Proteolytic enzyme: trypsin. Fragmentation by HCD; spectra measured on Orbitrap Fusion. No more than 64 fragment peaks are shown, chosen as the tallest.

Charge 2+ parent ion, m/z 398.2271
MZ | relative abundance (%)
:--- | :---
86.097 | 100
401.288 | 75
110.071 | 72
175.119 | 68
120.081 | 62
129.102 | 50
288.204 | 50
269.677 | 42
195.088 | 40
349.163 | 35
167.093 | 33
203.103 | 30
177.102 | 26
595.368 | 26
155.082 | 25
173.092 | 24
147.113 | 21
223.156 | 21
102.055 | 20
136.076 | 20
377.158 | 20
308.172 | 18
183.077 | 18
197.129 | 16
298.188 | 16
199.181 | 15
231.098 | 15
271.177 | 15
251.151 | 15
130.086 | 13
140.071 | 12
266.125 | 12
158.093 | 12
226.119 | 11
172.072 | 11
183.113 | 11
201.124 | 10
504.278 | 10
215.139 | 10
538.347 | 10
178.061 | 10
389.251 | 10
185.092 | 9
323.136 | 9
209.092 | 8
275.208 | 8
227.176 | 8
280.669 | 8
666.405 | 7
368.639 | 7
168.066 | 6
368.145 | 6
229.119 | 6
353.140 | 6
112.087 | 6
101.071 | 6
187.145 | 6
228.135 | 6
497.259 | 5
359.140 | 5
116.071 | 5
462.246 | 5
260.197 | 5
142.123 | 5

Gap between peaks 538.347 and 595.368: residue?
The residue matching the gap of 57.021 is glycine (G), residue mass 57.021.

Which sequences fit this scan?
EAGHILR (very high, 99%)

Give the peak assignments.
[(86.097, "Imm-L/I"), (102.055, "a1"), (110.071, "Imm-H"), (112.087, "Imm-R-17"), (158.093, "y1-17"), (167.093, "int GH-28"), (173.092, "a2"), (175.119, "y1"), (183.077, "b2-18"), (195.088, "int GH"), (199.181, "int IL-28"), (223.156, "int HI-28"), (227.176, "int IL"), (251.151, "int HI"), (266.125, "int AGH"), (269.677, "y4(2+)"), (271.177, "y2-17"), (288.204, "y2"), (298.188, "y5(2+)"), (308.172, "int GHI"), (377.158, "b4-18"), (401.288, "y3"), (538.347, "y4"), (595.368, "y5"), (666.405, "y6")]